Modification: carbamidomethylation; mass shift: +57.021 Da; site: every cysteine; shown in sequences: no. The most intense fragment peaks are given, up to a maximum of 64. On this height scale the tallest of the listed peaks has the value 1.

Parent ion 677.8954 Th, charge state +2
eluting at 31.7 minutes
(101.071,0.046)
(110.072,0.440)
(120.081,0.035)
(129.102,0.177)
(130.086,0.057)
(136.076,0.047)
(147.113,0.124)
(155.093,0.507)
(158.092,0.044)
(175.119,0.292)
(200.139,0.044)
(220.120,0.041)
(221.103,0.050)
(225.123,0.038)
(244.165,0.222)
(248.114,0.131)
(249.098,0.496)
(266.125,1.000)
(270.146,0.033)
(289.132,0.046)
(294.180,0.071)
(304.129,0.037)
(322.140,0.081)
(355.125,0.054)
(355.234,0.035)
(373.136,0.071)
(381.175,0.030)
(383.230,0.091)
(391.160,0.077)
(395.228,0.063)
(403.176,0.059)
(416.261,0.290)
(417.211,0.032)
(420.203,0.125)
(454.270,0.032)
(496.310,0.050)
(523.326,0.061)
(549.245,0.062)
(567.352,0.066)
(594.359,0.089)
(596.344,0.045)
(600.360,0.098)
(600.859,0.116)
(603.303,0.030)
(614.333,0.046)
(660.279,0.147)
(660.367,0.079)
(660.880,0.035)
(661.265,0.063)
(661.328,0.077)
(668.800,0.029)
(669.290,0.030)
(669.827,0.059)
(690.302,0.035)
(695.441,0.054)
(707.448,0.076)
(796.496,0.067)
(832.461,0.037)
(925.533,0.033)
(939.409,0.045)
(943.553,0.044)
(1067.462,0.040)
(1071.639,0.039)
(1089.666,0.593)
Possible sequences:
* HQPTAIIAKTFK | 0.99
Formula: C63H103N17O16
Theoretical neutral mass: 1353.7769 Da
Protein match: Transketolase (Tkt, P40142)
Location: 233-244
Protein's organism: Mus musculus
Precursor neutral mass: 1353.776 Da
Fragment ions: 147.113 is y1; 294.180 is y2; 395.228 is y3; 523.326 is y4; 594.359 is y5; 707.448 is y6; 1089.666 is y10; 266.125 is b2; 832.461 is b8; 129.102 is y1-H2O; 130.086 is y1-NH3; 1071.639 is y10-H2O; 600.360 is y11-H2O++; 600.859 is y11-NH3++; 248.114 is b2-H2O; 249.098 is b2-NH3; 200.139 is int. AK; 270.146 is int. PTA; 383.230 is int. PTAI; 496.310 is int. PTAII; 567.352 is int. PTAIIA; 101.071 is imm. Q; 110.072 is imm. H; 120.081 is imm. F

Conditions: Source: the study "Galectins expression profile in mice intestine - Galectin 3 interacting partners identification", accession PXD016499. The sample was taken from Mus musculus. Sample conditions: strain: C57BL/6; material: jejunum enterocytes. Protease used: trypsin. How were the ions fragmented? By HCD.